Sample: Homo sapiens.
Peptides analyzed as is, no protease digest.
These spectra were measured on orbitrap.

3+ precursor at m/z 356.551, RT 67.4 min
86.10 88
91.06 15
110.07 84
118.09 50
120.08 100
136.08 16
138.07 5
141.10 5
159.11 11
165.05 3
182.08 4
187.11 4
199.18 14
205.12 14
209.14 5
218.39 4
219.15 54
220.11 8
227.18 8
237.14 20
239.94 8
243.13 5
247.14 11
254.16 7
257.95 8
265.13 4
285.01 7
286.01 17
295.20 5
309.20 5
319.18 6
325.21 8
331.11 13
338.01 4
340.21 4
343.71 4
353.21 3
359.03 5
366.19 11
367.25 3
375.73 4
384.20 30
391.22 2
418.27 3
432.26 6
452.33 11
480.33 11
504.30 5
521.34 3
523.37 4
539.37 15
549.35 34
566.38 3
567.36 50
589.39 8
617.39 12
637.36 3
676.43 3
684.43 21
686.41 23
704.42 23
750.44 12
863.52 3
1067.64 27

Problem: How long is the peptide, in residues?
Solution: Residue count: 9.

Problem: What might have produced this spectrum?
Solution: {"FVHPRLLSV": 0.99}

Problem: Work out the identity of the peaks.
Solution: L/I immonium (86.10), H immonium (110.07), y(1) (118.09), F immonium (120.08), y(2)-H2O (187.11), int LL-CO (199.18), y(2) (205.12), int VH-CO (209.14), a(2) (219.15), int LL (227.18), int VH (237.14), b(2) (247.14), int PR (254.16), b(5)^2 (319.18), b(3)-H2O (366.19), int PRL (367.25), b(6)^2 (375.73), b(3) (384.20), int HPR (391.22), b(7)^2 (432.26), int PRLL (480.33), int HPRL (504.30), int PRLLS (567.36), b(5) (637.36), y(6) (684.43), b(6) (750.44), b(7) (863.52), precursor (1067.64)

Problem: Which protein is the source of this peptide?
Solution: Reticulophagy regulator 3 (RETREG3, Q86VR2), residues 129 to 137.